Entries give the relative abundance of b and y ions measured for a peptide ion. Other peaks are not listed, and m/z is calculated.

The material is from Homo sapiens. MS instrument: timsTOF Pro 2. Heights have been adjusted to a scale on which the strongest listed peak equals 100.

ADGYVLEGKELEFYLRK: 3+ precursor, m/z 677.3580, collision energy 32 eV
407.16 13 b4
506.22 21 b5
619.31 28 b6
641.86 37 y10^2
706.38 47 y11^2
748.35 59 b7
762.92 100 y12^2
812.46 46 y13^2
922.50 48 y15^2
980.01 45 y16^2
1282.72 5 y10

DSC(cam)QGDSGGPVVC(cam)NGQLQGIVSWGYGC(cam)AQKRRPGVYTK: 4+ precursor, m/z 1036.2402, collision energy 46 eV
363.10 15 b3
491.16 52 b4
548.18 49 b5
663.20 65 b6
732.40 15 y12^2
750.24 52 b7
760.91 16 y13^2
807.26 57 b8
842.44 20 y14^2
864.28 100 b9
870.95 58 y15^2
961.33 16 b10
963.99 29 y16^2
1007.51 67 y17^2
1057.04 59 y18^2
1060.40 41 b11
1104.66 11 y9
1113.58 54 y19^2
1142.09 21 y20^2
1159.47 34 b12
1206.12 21 y21^2
1262.67 38 y22^2
1303.76 15 y11
1319.50 26 b13
1326.70 33 y23^2
1355.21 11 y24^2
1412.23 11 y25^2
1433.54 6 b14
1490.56 4 b15
1492.24 17 y26^2
1541.78 19 y27^2
1591.31 12 y28^2
1618.62 21 b16
1639.84 8 y29^2
1696.86 14 y31^2

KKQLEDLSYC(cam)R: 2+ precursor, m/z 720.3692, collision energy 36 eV
498.21 69 y3
585.24 100 y4
698.33 71 y5
742.41 45 b6
813.36 65 y6
942.40 53 y7
1055.48 37 y8
1311.64 46 y10

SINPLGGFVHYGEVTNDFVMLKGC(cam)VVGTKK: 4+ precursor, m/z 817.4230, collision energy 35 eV
315.17 44 b3
412.22 75 b4
525.30 23 b5
621.82 100 b12^2
686.34 38 b13^2
791.43 39 y14^2
898.97 38 y16^2
976.56 35 y9
1041.54 26 y19^2
1123.07 55 y20^2
1191.60 25 y21^2
1242.63 40 b12

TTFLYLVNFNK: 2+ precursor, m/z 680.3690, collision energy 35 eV
203.10 29 b2
463.26 35 b4
522.27 45 y4
621.34 95 y5
734.42 38 y6
897.48 40 y7
1010.57 16 y8
1157.64 100 y9